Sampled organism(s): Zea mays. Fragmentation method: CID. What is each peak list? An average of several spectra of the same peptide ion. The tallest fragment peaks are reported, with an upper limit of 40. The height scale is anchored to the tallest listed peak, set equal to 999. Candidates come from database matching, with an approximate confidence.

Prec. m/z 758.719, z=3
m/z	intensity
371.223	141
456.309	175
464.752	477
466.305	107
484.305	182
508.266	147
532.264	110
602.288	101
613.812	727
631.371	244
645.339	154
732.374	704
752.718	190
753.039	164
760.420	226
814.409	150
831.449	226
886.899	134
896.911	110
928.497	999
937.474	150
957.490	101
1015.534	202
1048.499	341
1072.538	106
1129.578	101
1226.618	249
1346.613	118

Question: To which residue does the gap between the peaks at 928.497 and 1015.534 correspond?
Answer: Difference 87.037, in line with serine (S) (residue mass 87.032).

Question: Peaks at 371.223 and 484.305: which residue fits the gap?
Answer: The residue mass of leucine or isoleucine (L/I) is 113.084, which matches the gap of 113.082.

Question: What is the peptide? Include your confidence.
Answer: {"LGTVLFEC[+57.0215]QPGGSPVSLDELR": "99%"}

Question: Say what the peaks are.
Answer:
- 532.26: y4
- 645.34: y5
- 732.37: y6
- 831.45: y7
- 928.50: y8
- 464.75: y8(2+)
- 1015.53: y9
- 508.27: y9(2+)
- 1072.54: y10
- 1129.58: y11
- 1226.62: y12
- 613.81: y12(2+)
- 371.22: b4
- 484.31: b5
- 631.37: b6
- 760.42: b7
- 1048.50: b9
- 1346.61: b13
- 814.41: y7-17
- 886.90: y16-18(2+)
- 456.31: a5
- 753.04: prec-17(3+)

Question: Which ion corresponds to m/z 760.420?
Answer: The identity of the m/z 760.420 peak is b7: the first 7 residues (LGTVLFE), charge 1+.

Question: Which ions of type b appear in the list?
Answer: b4, b5, b6, b7, b9 and b13.

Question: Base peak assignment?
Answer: m/z 928.497 is labelled y8, which refers to the last 8 residues (PVSLDELR), charge 1+.